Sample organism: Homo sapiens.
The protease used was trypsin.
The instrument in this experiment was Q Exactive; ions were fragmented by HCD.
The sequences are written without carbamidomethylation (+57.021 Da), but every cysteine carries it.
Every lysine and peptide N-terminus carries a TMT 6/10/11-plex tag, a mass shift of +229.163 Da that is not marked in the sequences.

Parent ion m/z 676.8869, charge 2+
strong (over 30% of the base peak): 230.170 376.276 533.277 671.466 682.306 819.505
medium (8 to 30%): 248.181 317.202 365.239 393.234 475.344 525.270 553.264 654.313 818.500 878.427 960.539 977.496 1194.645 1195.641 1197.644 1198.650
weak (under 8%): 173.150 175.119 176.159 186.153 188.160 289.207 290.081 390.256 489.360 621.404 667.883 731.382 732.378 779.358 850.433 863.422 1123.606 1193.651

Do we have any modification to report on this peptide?
No reportable modification.

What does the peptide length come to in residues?
The peptide has 7 residues.

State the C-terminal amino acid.
K, that is, lysine.

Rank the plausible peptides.
YCEPVVK
Estimated confidence: 0.99

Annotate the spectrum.
tag ion = 230.170, a1 = 365.239, y1 = 376.276, b1 = 393.234, y2 = 475.344, a2 = 525.270, b2 = 553.264, a3 = 654.313, p-H2O^2 = 667.883, y4 = 671.466, b3 = 682.306, b4 = 779.358, a5 = 850.433, b5 = 878.427, y6 = 960.539, b6 = 977.496